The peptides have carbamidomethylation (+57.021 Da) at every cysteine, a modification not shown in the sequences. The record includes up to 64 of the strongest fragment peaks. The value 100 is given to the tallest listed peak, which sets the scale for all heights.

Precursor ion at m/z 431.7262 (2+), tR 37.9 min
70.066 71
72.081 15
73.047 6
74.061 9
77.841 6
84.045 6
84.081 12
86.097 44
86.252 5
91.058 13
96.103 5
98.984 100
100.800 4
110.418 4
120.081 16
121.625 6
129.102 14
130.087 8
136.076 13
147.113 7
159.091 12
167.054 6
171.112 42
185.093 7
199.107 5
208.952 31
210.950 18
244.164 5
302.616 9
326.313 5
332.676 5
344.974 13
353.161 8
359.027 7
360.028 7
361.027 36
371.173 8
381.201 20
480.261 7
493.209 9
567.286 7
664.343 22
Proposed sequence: TPPSWFK
Est. probability: 98%
Modifications: none
Theoretical neutral mass: 861.4385 Da
Mass error: -0.7 ppm
Cleavages seen: 5 of 6
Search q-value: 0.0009
Protein match: Small ribosomal subunit protein uS15 N-terminal domain-containing protein (ASPBRDRAFT_195114, A0A1L9UL05)
Residues: 21-27
Peak identities: imm(P) at 70.07 | a1 at 74.06 | imm(K-NH3) at 84.08 | imm(F) at 120.08 | y1-H2O at 129.10 | y1-NH3 at 130.09 | y1 at 147.11 | imm(W) at 159.09 | a2 at 171.11 | b2 at 199.11 | y5^2+ at 332.68 | PSW-H2O internal at 353.16 | PSW internal at 371.17 | y6^2+ at 381.20 | y3 at 480.26 | y4 at 567.29 | y5 at 664.34

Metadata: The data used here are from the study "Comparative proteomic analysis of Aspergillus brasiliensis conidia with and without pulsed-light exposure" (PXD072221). The material is from Aspergillus brasiliensis CBS 101740. Peptides were produced with trypsin as the protease. For these measurements the instrument was Q Exactive HF.